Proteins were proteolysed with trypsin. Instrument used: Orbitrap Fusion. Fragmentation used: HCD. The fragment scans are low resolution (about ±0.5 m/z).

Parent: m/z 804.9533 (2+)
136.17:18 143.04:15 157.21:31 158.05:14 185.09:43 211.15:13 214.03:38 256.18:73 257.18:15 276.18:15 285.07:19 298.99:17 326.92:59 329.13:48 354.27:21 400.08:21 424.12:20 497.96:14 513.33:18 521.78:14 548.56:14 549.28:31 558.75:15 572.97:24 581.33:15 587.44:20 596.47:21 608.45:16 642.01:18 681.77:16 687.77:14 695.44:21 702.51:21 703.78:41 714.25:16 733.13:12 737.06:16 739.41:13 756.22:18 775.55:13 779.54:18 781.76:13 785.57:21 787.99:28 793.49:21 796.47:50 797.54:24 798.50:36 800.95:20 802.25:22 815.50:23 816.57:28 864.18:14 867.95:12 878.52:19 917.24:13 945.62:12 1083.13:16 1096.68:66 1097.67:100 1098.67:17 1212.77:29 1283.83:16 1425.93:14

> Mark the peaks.
256.18 [b3] | 1096.68 [y10] | 185.09 [b2] | 798.50 [y7-17] | 549.28 [y10^2] | 157.21 [a2] | 815.50 [y7] | 702.51 [y6] | 587.44 [y5] | 513.33 [b6] | 642.01 [y12^2]

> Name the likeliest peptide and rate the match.
ALAAADPALLDALLDR (99%)

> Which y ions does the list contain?
y5, y6, y7, y10 and y12.

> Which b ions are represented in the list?
b2, b3 and b6.